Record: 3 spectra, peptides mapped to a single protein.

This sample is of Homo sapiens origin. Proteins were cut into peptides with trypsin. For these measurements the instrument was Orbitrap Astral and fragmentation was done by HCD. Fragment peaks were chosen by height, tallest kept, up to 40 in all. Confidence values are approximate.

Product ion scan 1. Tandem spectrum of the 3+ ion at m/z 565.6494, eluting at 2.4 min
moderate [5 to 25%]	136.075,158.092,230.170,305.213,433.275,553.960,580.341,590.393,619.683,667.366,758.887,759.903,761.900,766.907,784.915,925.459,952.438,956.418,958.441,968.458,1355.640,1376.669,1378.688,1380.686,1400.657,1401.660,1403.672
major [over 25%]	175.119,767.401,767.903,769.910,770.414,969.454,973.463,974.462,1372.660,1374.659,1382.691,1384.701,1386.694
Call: (tmtpro)-GAFSEEYK(tmtpro)R, very high, 99%
Peak identities: y1 175.119 | b2 433.275 | b3 580.341 | b4 667.366 | b6 925.459 | y1-NH3 158.092 | y2-NH3 590.393 | immonium Y 136.075 | cleaved tag 305.213

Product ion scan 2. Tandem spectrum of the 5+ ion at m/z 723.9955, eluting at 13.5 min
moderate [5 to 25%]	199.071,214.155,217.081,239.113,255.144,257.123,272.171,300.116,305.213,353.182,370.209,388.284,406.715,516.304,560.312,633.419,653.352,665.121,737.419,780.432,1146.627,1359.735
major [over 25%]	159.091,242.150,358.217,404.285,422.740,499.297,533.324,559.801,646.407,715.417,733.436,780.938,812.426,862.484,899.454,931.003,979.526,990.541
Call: (tmtpro)-VELSEQQLQLWPSDVDK(tmtpro)LSPTDNLPR, very high, 99%
Peak identities: y2 272.171 | y4 499.297 | y7 812.426 | y7++ 406.715 | y8 899.454 | y11++ 780.432 | y14++ 931.003 | y15++ 979.526 | y15+++ 653.352 | b1 404.285 | b2 533.324 | b3 646.407 | b4 733.436 | b5 862.484 | b6 990.541 | b9 1359.735 | y2-NH3 255.144 | internal SE-H2O 199.071 | internal QL-CO 214.155 | internal SE 217.081 | internal QL 242.150 | internal QQ 257.123 | internal PSD 300.116 | internal QQL 370.209 | internal K(tmtpro)LS 633.419 | immonium W 159.091 | cleaved tag 305.213

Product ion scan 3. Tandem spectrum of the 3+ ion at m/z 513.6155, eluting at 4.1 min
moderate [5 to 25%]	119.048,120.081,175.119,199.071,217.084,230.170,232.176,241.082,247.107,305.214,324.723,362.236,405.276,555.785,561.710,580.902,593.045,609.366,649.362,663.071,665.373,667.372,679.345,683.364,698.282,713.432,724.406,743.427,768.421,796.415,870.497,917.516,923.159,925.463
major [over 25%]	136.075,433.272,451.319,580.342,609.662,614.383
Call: (tmtpro)-GAFSEEYK(tmtpro), very high, 99%
Peak identities: y1 451.319 | y2 614.383 | y3 743.427 | b1 362.236 | b2 433.272 | b3 580.342 | b4 667.372 | b5 796.415 | b6 925.463 | b4-H2O 649.362 | a2 405.276 | a5 768.421 | internal SE-H2O 199.071 | internal SE 217.084 | immonium F 120.081 | immonium Y 136.075 | cleaved tag 305.214

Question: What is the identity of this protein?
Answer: 2',3'-cyclic-nucleotide 3'-phosphodiesterase (CNP, P09543).

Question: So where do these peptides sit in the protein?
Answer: GAFSEEYK (94-101), GAFSEEYKR (94-102), VELSEQQLQLWPSDVDKLSPTDNLPR (300-325).

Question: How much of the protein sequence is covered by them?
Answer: 35 of 421 residues; coverage 8%.